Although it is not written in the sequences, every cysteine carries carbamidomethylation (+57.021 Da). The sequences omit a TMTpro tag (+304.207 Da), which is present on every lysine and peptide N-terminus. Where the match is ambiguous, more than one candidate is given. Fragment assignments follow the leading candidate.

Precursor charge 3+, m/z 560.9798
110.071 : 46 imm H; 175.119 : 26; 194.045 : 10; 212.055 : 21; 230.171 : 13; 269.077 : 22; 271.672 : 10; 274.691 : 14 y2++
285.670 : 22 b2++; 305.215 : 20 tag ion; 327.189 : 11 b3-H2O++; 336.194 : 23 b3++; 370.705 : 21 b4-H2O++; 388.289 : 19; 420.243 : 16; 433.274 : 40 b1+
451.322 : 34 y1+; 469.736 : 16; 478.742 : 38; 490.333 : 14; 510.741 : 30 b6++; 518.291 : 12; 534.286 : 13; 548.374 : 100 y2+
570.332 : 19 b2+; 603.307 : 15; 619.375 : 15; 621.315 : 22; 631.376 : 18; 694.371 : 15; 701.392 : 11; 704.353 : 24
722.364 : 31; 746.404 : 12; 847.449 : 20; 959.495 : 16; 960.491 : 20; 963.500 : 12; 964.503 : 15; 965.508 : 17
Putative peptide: QHTSM[Oxidation]DLPK (prob. 0.99)
Modified residues: oxidation on M5
Precursor mass error: +0.8 ppm
Intensity explained: 44%
Cleavages seen: 6 of 8
Source protein: RNA-binding protein 10 (RBM10, P98175)
Residues: 707-715
Observed mass: 1679.918 Da
Order not fixed by the main ion series: S4-D6

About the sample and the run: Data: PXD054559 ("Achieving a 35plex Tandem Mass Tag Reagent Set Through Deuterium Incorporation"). Taxon: Homo sapiens. Experimental condition: material: cells. Protein digestion was performed with trypsin. The peptide ions were fragmented by HCD.